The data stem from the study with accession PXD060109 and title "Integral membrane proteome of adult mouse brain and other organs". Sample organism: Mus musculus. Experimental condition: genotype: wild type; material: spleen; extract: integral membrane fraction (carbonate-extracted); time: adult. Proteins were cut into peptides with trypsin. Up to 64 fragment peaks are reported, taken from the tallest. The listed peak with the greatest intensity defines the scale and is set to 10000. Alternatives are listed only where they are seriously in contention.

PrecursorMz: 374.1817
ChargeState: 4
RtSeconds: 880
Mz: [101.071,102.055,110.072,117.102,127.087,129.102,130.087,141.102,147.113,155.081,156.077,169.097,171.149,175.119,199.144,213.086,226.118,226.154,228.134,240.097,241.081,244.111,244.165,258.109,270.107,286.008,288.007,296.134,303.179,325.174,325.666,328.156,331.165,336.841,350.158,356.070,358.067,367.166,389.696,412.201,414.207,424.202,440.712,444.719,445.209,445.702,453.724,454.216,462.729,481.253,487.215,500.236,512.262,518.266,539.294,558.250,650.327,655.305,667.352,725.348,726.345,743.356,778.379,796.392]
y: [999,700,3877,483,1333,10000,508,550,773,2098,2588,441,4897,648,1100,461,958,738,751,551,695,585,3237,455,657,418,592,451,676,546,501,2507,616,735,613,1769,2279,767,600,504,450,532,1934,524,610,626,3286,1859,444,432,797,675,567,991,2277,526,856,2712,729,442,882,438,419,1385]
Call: KASGHPGDPESQQR (confidence 0.90)
Modifications: none
Cleavages seen: 5 of 13
Protein match: Talin-1 (Tln1, P26039)
Residues: 1171-1184
Species: Mus musculus
Measured neutral mass: 1492.698 Da
Order not fixed by the main ion series: K1-H5, P6-P9, S11-Q12
Peak labels: imm(Q) = 101.071 | imm(E) = 102.055 | imm(H) = 110.072 | y1 = 175.119 | y2 = 303.179 | b8-NH3²⁺ = 367.166 | y3-NH3 = 414.207 | b9²⁺ = 424.202 | b5 = 481.253 | y4 = 518.266 | y6-H2O = 726.345